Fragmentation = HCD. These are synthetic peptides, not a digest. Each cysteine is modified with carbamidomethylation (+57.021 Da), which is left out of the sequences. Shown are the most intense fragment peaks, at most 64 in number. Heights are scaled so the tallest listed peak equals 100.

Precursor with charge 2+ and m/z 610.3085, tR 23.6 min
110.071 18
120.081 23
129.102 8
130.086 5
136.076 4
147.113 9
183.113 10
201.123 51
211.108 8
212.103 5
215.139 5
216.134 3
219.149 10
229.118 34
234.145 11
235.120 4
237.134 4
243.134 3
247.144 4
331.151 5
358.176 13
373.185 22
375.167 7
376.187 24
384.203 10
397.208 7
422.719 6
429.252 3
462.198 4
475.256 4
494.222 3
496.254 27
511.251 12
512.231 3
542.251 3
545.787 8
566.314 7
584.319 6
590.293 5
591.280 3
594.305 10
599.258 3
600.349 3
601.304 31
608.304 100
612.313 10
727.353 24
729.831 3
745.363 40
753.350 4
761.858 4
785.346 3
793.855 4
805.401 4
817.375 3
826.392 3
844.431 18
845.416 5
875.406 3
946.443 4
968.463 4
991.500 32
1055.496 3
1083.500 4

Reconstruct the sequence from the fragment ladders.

Precursor record: m/z 610.3085 | charge 2+ | neutral mass 1218.602 Da.

Beginning at water plus a proton (19.018), read the y ions from the C-terminus:
y1 147.113: +128.095 = K
y2 234.145: +87.032 = S
y3 397.208: +163.063 = Y
y4 511.251: +114.043 = N
y5 608.304: +97.053 = P
y6 745.363: +137.059 = H
y7 844.431: +99.068 = V
y8 991.500: +147.069 = F
How far from the last y ion to MH+? 228.11 = a gap (could be D + L/I, or E + V, or M + P, in either order)

Reading from the N-terminal end, the b series starts at a proton (1.007):
b2 229.118: +228.111 = a gap (could be D + L/I, or E + V, or M + P, in either order)
b3 376.187: +147.069 = F
b4 475.256: +99.069 = V
b5 612.313: +137.057 = H

Reading, N- to C-terminus: <gap 228.111>FVHPNYSK (unresolved stretches are given as masses).

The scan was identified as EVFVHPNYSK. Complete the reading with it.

228.111 Da is EV, whose residues add up to 228.111.
The whole peptide comes to 1218.603 Da, against 1218.602 measured.

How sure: 0.99
Peak annotations: 110.071: immonium H, 120.081: immonium F, 129.102: y1-H2O, 130.086: y1-NH3, 136.076: immonium Y, 147.113: y1, 201.123: a2, 211.108: b2-H2O, 212.103: internal PN, 216.134: y2-H2O, 219.149: internal VF-CO, 229.118: b2, 234.145: y2, 235.120: internal HP, 237.134: internal VH, 247.144: internal VF, 358.176: b3-H2O, 373.185: y6²⁺, 375.167: internal PNY, 376.187: b3, 384.203: internal FVH, 397.208: y3, 422.719: y7²⁺, 462.198: internal PNYS, 475.256: b4, 494.222: y4-NH3, 496.254: y8²⁺, 511.251: y4, 545.787: y9²⁺, 584.319: a5, 590.293: y5-H2O, 591.280: y5-NH3, 594.305: b5-H2O, 601.304: p-H2O²⁺, 608.304: y5, 612.313: b5, 727.353: y6-H2O, 745.363: y6, 805.401: b7-H2O, 844.431: y7, 968.463: b8-H2O, 991.500: y8, 1055.496: b9-H2O